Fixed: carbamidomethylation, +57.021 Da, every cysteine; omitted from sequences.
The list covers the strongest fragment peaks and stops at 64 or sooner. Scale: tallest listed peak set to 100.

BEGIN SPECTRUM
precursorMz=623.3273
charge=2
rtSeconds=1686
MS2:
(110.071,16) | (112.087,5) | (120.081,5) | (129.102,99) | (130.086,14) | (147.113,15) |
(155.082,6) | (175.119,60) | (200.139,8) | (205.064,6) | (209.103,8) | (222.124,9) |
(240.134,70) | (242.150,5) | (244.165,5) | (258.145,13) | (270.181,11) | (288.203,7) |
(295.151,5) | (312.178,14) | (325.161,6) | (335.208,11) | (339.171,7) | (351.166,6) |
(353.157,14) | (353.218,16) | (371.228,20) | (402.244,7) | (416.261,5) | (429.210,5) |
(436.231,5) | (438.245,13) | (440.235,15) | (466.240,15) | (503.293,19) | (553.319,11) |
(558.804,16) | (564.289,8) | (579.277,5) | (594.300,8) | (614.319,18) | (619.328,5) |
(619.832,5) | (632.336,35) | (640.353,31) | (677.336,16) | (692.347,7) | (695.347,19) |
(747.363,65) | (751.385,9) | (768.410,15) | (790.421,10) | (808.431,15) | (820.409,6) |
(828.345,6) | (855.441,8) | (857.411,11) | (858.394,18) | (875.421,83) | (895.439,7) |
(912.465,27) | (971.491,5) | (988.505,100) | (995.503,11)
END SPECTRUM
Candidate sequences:
#1 Q[Deamidated]KLQDETNLR (0.99)
PTMs: deamidation on Q1
Formula: C51H88N16O20
Calculated monoisotopic mass: 1244.6361 Da
Error: +3.2 ppm
Backbone bonds with an ion: 9 of 9
From protein: Glial fibrillary acidic protein (GFAP, P14136)
Residues whose order the peaks leave open: none
Fragment ions: 175.119 is y1 | 288.203 is y2 | 402.244 is y3 | 503.293 is y4 | 632.336 is y5 | 747.363 is y6 | 875.421 is y7 | 988.505 is y8 | 558.804 is y9++ | 258.145 is b2 | 371.228 is b3 | 614.319 is b5 | 857.411 is y7-H2O | 858.394 is y7-NH3 | 429.210 is y7-H2O++ | 240.134 is b2-H2O | 353.218 is b3-H2O | 242.150 is internal LQ | 112.087 is imm. R-NH3

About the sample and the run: The analysed material came from Homo sapiens. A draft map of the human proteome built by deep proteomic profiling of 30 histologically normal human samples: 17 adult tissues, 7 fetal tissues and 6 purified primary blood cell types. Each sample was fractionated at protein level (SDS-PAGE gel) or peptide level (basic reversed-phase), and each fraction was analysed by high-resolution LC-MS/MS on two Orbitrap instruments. The sample: clinical group: histologically normal; time: adult; material: frontal cortex; extract: basic reversed-phase peptide fractionation; method: basic reversed-phase fractionation, LTQ Orbitrap Elite; fraction: 03. Digestion: trypsin. Fragmentation: HCD.